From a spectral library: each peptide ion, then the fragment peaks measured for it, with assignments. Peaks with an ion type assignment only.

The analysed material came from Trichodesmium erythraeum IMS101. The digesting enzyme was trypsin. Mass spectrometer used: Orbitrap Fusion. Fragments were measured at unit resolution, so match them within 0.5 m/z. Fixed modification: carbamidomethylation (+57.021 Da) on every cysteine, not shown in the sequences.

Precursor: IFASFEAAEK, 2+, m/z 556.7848
129.07   7 <y1-H2O>
147.05   12 <y1>
233.13   93 <a2>
258.09   9 <y2-H2O>
261.11   34 <b2>
276.09   13 <y2>
332.11   5 <b3>
347.12   27 <y3>
418.16   40 <y4>
419.13   12 <b4>
529.18   5 <y5-H2O>
547.18   18 <y5>
694.27   19 <y6>
695.28   6 <b6>
781.28   54 <y7>
782.25   16 <y7 isotope>
834.28   7 <y8-H2O>
852.32   100 <y8>
853.30   41 <y8 isotope>
999.36   37 <y9>
1000.36   17 <y9 isotope>
Estimated probability: 0.99

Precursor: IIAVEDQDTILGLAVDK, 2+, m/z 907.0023
130.10   27 <y1-NH3>
199.16   86 <a2>
227.16   90 <b2>
298.11   100 <b3>
361.05   23 <y3>
432.08   51 <y4>
508.22   28 <b5-H2O>
545.13   24 <y5>
602.26   69 <y6>
715.29   90 <y7>
741.26   24 <a7>
794.25   23 <y15++>
898.22   49 <precursor-H2O++>
929.49   25 <y9>
1026.36   26 <y10-H2O>
1211.47   44 <b11>
1416.48   29 <y13>
1586.76   28 <y15>
Estimated probability: 0.99

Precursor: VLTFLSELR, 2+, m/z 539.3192
175.02   18 <y1>
185.07   36 <a2>
213.09   22 <b2>
271.04   5 <y2-NH3>
288.10   27 <y2>
399.17   6 <y3-H2O>
417.02   13 <y3>
417.91   5 <y3 isotope>
443.22   6 <b4-H2O>
504.20   35 <y4>
505.11   4 <y4 isotope>
546.28   4 <a5>
617.23   64 <y5>
746.32   6 <y6-H2O>
764.29   48 <y6>
765.29   19 <y6 isotope>
847.40   6 <y7-H2O>
848.34   6 <y7-NH3>
865.34   100 <y7>
866.38   44 <y7 isotope>
875.36   7 <a8>
978.41   10 <y8>
Estimated probability: 0.99

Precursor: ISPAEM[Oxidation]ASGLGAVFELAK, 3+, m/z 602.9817
147.03   10 <y1>
173.07   32 <a2>
201.04   34 <b2>
218.09   19 <y2>
298.11   14 <b3>
313.14   11 <y3-H2O>
331.11   36 <y3>
353.71   11 <y6++>
442.19   17 <y4-H2O>
460.10   33 <y4>
607.25   80 <y5>
608.27   21 <y5 isotope>
645.21   14 <b6>
688.28   11 <y6-H2O or a7>
706.34   40 <y6>
707.31   11 <y6 isotope>
716.34   11 <b7>
777.27   14 <y7>
834.34   100 <y8>
835.42   35 <y8 isotope>
860.32   14 <b9>
861.36   10 <b9 isotope>
1004.46   10 <y10>
Estimated probability: 0.99